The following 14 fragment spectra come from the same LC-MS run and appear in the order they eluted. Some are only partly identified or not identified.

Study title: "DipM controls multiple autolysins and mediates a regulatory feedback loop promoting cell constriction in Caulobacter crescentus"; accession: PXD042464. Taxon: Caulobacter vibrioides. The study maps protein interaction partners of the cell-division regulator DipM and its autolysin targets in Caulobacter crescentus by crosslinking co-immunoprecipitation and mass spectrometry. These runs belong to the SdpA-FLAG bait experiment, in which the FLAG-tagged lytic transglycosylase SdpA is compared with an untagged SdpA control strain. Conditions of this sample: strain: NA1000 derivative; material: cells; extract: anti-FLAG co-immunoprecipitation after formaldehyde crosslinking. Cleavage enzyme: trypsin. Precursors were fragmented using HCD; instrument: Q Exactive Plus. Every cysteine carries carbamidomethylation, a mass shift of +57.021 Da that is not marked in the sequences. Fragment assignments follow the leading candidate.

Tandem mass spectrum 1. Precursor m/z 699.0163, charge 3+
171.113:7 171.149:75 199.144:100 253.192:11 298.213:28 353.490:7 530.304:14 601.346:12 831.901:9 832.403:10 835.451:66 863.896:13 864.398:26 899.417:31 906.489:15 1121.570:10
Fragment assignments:
171.113: int. VA
171.149: a2+
199.144: b2+
298.213: b3+
530.304: y4+
601.346: y5+
831.901: y16-CH4SO++
832.403: y16-CH4SO++ iso1
835.451: y7+
863.896: y16++
864.398: y16++ iso1
899.417: y17++
906.489: y8+
1121.570: y10+
Best hit: VVVAGGQESM[+15.9949]SQAPHAQNLR (prob. 90%)
Monoisotopic mass: 2094.0276 Da; Precursor mass error: -0.3 ppm; Residues whose order the peaks leave open: G5-M10, S11-Q12, P14-H15, Q17-R20

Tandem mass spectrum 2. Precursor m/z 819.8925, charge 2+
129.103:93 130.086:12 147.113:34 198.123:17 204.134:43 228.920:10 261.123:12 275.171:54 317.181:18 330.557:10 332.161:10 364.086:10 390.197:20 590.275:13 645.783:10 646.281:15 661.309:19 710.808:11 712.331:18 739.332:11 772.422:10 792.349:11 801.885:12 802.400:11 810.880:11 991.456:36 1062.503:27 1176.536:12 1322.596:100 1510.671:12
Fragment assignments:
129.103: y1-H2O+
130.086: y1-NH3+
147.113: y1+
198.123: b2-H2O+
204.134: y2+
261.123: int. PY
275.171: y3+
317.181: b3+
332.161: int. PYA
390.197: y4+
590.275: y6+
661.309: y7+
712.331: y14++
792.349: y8+
810.880: p-H2O++
991.456: y10+
1062.503: y11+
1322.596: y13+
1510.671: y15+
Best hit: KSTPYAAQMAAEDAGK (prob. 99%)
Monoisotopic mass: 1637.7719 Da; Precursor mass error: -0.9 ppm; Residues whose order the peaks leave open: P4-Y5, A7-Q8, A11-E12

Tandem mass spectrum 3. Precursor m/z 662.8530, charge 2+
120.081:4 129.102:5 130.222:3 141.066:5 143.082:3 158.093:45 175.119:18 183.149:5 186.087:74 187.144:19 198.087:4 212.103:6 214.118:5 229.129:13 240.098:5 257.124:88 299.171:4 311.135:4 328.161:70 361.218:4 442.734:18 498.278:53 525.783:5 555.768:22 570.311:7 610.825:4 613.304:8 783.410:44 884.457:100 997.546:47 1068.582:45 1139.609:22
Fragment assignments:
143.082: int. AA
158.093: a2+
175.119: y1+
186.087: b2+
214.118: int. AAA
229.129: a3+
240.098: b3-NH3+
257.124: b3+
311.135: b4-NH3+
328.161: b4+
361.218: y3+
442.734: y8++
498.278: y4+
525.783: y10-H2O++
570.311: y11++
613.304: y5+
783.410: y7+
884.457: y8+
997.546: y9+
1068.582: y10+
1139.609: y11+
Best hit: NAAAITGIDHSVR (prob. 99%)
Monoisotopic mass: 1323.6895 Da; Precursor mass error: +1.5 ppm; Residues whose order the peaks leave open: N1-A2, G7-I8, S11-V12

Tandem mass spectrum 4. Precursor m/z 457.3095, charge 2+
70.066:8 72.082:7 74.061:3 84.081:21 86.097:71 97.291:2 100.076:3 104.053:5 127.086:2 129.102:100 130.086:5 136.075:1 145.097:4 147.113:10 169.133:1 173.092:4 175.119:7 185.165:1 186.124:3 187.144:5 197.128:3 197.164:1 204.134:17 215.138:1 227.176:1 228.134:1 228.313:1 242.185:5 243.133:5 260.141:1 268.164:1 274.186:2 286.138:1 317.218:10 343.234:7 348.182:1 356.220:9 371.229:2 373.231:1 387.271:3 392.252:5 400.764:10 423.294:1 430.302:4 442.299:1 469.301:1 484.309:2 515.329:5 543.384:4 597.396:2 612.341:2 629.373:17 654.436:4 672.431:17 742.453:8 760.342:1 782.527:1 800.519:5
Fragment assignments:
84.081: immonium K-NH3
86.097: immonium L/I
129.102: y1-H2O+
130.086: y1-NH3+
147.113: y1+
186.124: y2-H2O+
204.134: y2+
215.138: int. EL-CO
227.176: int. LL
242.185: b2+
243.133: int. EL
317.218: y3+
343.234: a3+
356.220: int. ELL
371.229: b3+
392.252: y7-NH3++
400.764: y7++
430.302: y4+
469.301: int. ELLI
484.309: b4+
543.384: y5+
597.396: b5+
672.431: y6+
800.519: y7+
Best hit: LKELLIGK (prob. 99%)
Monoisotopic mass: 912.6008 Da; Precursor mass error: +4.0 ppm; Residues whose order the peaks leave open: none

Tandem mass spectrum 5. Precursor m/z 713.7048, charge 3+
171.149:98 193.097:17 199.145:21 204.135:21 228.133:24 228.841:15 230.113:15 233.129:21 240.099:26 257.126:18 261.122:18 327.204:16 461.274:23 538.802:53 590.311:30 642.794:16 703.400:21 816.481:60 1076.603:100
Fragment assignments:
171.149: a2+
199.145: b2+
204.135: y2+
228.133: int. VQ
233.129: int. PY-CO
257.126: int. QQ
261.122: int. PY
327.204: b3+
461.274: y4+
538.802: y9++
590.311: y5+
703.400: y6+
816.481: y7+
1076.603: y9+
Best hit: VVQQGYATSEPYLIEKEGK (prob. 90%)
Monoisotopic mass: 2138.0895 Da; Precursor mass error: +1.4 ppm; Residues whose order the peaks leave open: Q4-E10, P11-Y12, K16-E17, G18-K19

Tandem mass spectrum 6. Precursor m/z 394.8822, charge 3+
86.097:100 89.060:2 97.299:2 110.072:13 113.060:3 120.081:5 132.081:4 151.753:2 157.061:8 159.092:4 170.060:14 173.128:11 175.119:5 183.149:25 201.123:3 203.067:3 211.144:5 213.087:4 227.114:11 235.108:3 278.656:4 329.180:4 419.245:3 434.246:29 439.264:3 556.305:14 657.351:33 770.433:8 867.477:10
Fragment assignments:
86.097: immonium L/I
110.072: immonium H
173.128: a2+
175.119: y1+
183.149: int. PI-CO
201.123: b2+
203.067: int. SD
211.144: int. PI
213.087: int. DP
278.656: y4++
329.180: y5++
419.245: y3+
434.246: y7++
556.305: y4+
657.351: y5+
770.433: y6+
867.477: y7+
Best hit: LSDPITHMLR (prob. 99%)
Monoisotopic mass: 1181.6227 Da; Precursor mass error: +1.8 ppm; Residues whose order the peaks leave open: L1-S2, M8-L9

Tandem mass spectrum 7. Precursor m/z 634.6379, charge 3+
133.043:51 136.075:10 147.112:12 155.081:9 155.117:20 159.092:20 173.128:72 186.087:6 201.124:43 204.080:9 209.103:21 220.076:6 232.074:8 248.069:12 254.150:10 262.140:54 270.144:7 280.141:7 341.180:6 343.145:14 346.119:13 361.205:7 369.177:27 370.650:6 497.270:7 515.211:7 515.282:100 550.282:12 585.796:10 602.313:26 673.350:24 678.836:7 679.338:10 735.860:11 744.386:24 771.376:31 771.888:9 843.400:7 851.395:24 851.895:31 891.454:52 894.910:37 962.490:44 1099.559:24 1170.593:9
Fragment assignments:
133.043: immonium C(cam)
147.112: y1+
155.081: int. PG
159.092: immonium W
173.128: a2+
186.087: int. AN
201.124: b2+
204.080: int. CA-CO
209.103: int. AH
220.076: int. SC-CO
232.074: int. CA
248.069: int. SC
254.150: int. PGV
262.140: y2+
280.141: int. AHA
341.180: int. SPGV
343.145: b3-H2O+
346.119: int. CAN
361.205: y3+
369.177: int. PGVD
497.270: y5-H2O+
515.282: y5+
550.282: y11++
585.796: y12++
602.313: y6+
673.350: y7+
678.836: y13++
679.338: y13++ iso1
735.860: y14++
744.386: y8+
771.376: y15++
851.395: y16++
851.895: y16++ iso1
891.454: y9+
894.910: y17++
962.490: y10+
1099.559: y11+
1170.593: y12+
Best hit: LSCANWAHAFAASPGVDK (prob. 99%)
Monoisotopic mass: 1900.8890 Da; Precursor mass error: +1.5 ppm; Residues whose order the peaks leave open: P14-G15

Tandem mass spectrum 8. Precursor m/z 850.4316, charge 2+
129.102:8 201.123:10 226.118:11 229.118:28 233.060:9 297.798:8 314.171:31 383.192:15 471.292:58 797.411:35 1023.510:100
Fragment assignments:
129.102: y1-H2O+
201.123: int. SL
226.118: int. PQ
314.171: int. LEA
471.292: y4+
797.411: y7+
1023.510: y9+
Best hit: YSLEALPEPNDPQVK (prob. 60%); or something else (prob. 40%)

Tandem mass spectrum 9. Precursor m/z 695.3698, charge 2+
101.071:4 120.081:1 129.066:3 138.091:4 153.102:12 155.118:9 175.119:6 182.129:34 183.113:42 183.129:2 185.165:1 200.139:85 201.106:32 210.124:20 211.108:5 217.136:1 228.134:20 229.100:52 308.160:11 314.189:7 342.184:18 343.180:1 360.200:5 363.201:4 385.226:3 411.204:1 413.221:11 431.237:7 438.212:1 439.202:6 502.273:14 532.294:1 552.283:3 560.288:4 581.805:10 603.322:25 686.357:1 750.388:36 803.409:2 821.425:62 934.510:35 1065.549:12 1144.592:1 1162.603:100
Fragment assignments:
101.071: a1+
120.081: immonium F
129.066: int. AG
175.119: y1+
200.139: a2+
201.106: int. PM-CO
210.124: b2-H2O+
211.108: b2-NH3+
228.134: b2+
229.100: int. PM
308.160: b3-NH3+
342.184: int. PMI
360.200: y4+
413.221: int. PMIA
431.237: y5+
438.212: b4-H2O+
439.202: b4-NH3+
502.273: y6+
552.283: b5-NH3+
560.288: int. PMIAF
581.805: y12++
603.322: y7+
686.357: p-H2O++
750.388: y8+
803.409: y9-H2O+
821.425: y9+
934.510: y10+
1065.549: y11+
1162.603: y12+
Best hit: QVPMIAFTAAGGAR (prob. 99%)
Monoisotopic mass: 1388.7235 Da; Precursor mass error: +1.1 ppm; Residues whose order the peaks leave open: Q1-V2, G11-A13

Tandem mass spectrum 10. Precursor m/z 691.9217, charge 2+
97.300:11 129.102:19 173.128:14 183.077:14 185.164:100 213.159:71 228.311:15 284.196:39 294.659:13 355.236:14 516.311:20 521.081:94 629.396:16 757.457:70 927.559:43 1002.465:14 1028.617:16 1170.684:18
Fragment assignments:
129.102: y1-H2O+
185.164: a2+
213.159: b2+
284.196: b3+
355.236: b4+
516.311: y6+
629.396: y7+
757.457: y9+
927.559: y11+
1028.617: y12+
1170.684: y14+
Best hit: LVAATGIGAIAAGVAK (prob. 90%)
Monoisotopic mass: 1381.8293 Da; Precursor mass error: -0.3 ppm; Residues whose order the peaks leave open: L1-V2, G6-I7, G8-A9, A11-K16

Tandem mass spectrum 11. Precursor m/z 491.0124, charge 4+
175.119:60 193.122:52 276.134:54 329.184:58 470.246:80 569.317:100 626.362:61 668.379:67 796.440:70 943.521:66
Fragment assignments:
175.119: y1+
276.134: int. FQ
470.246: y4+
569.317: y5+
668.379: y6+
796.440: y7+
943.521: y8+
Best hit: AKDYIAAGDIFQVVASHR (prob. 90%)
Monoisotopic mass: 1960.0167 Da; Precursor mass error: +2.0 ppm; Residues whose order the peaks leave open: A1-I10, A15-H17

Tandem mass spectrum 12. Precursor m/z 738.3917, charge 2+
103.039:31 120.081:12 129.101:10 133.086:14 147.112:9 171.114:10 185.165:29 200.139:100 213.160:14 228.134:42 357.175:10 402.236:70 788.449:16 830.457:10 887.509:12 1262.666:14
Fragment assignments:
120.081: immonium F
129.101: y1-H2O+
147.112: y1+
200.139: a2+
228.134: b2+
357.175: b3+
402.236: y4+
830.457: y8+
Best hit: NIEAFASLDLPGTK (prob. 90%)
Monoisotopic mass: 1474.7668 Da; Precursor mass error: +1.4 ppm; Residues whose order the peaks leave open: N1-I2, A4-A6, S7-L10, P11-T13

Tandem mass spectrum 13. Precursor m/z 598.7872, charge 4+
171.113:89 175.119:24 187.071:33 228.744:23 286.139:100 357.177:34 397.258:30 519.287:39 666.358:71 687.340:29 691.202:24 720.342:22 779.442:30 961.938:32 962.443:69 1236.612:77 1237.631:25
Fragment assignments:
171.113: b2+
175.119: y1+
187.071: int. DA
286.139: b3+
357.177: b4+
519.287: y4+
666.358: y5+
687.340: y12++
779.442: y6+
961.938: y17++
962.443: y17++ iso1
1236.612: y11+
Best hit: GLDAIGETMMHGGDIDLFESKR (prob. 90%)
Monoisotopic mass: 2391.1199 Da; Precursor mass error: -0.1 ppm; Residues whose order the peaks leave open: G1-L2, G6-M10, G12-D16, E19-K21

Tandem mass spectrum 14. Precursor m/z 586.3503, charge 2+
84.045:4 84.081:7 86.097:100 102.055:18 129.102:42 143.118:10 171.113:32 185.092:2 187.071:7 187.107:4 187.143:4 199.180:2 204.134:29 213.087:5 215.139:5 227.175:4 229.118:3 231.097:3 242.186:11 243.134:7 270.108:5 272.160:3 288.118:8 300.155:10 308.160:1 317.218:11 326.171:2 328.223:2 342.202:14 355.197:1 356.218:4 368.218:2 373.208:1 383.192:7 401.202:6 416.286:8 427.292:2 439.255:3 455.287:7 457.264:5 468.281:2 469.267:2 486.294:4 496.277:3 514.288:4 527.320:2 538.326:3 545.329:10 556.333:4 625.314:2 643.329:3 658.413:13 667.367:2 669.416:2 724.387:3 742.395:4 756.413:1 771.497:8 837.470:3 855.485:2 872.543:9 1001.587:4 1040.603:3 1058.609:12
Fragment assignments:
84.045: immonium E-H2O
84.081: immonium K-NH3
86.097: immonium L/I
102.055: immonium E
143.118: a2+
171.113: b2+
187.071: int. GE
187.107: y2-NH3+
187.143: int. TL-CO
199.180: int. LL-CO
204.134: y2+
213.087: int. ET-H2O
215.139: int. TL
227.175: int. LL
229.118: int. EV
231.097: int. ET
242.186: int. LK
243.134: int. LE
270.108: int. GET-H2O
272.160: a3+
288.118: int. GET
300.155: b3+
317.218: y3+
328.223: int. TLL
342.202: int. LEV
356.218: int. LLE
373.208: a4+
383.192: b4-H2O+
401.202: b4+
416.286: y4+
455.287: int. LLEV
457.264: int. ETLL
486.294: a5+
496.277: b5-H2O+
514.288: b5+
527.320: y5-H2O+
545.329: y5+
658.413: y6+
756.413: b7+
771.497: y7+
837.470: b8-H2O+
855.485: b8+
872.543: y8+
1001.587: y9+
1040.603: y10-H2O+
1058.609: y10+
Best hit: LGETLLEVLKG (prob. 99%)
Monoisotopic mass: 1170.6860 Da; Precursor mass error: +0.0 ppm; Residues whose order the peaks leave open: K10-G11